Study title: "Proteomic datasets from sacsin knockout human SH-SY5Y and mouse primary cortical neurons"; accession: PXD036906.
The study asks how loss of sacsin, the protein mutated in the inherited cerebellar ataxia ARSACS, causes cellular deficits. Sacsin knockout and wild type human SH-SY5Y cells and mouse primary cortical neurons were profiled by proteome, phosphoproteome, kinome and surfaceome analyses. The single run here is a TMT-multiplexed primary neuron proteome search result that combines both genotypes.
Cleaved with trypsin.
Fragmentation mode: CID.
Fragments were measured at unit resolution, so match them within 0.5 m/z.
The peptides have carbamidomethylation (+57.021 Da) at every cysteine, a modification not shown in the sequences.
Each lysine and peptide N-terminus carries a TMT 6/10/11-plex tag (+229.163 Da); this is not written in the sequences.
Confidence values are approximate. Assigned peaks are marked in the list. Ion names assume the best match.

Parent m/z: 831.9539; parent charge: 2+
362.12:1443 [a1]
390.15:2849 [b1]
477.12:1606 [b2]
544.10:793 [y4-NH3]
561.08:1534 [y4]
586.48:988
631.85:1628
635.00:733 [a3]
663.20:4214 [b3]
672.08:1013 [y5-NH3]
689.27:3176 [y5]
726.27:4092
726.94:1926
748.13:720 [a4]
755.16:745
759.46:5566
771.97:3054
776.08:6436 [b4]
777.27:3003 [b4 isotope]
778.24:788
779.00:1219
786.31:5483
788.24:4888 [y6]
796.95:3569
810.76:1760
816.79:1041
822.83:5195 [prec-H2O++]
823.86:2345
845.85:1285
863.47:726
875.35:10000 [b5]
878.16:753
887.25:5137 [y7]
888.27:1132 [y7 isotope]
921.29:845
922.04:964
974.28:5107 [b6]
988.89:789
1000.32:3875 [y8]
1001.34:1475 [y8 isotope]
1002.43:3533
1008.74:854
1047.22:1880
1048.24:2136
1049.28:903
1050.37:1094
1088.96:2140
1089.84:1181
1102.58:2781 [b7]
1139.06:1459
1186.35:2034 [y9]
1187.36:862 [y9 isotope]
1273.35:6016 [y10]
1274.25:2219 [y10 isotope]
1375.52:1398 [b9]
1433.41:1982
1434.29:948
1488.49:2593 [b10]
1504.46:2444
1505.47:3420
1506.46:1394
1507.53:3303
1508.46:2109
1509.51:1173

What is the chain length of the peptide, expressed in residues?
11 residues.

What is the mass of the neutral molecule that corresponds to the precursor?
Take the m/z, subtract 1.00728, multiply what remains by 2, and you get 1661.893 Da.

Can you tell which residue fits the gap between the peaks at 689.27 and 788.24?
That is a gap of 98.97, so it matches valine (V) (residue mass 99.07).

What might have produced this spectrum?
CSWLVVQCLLR, probability 99%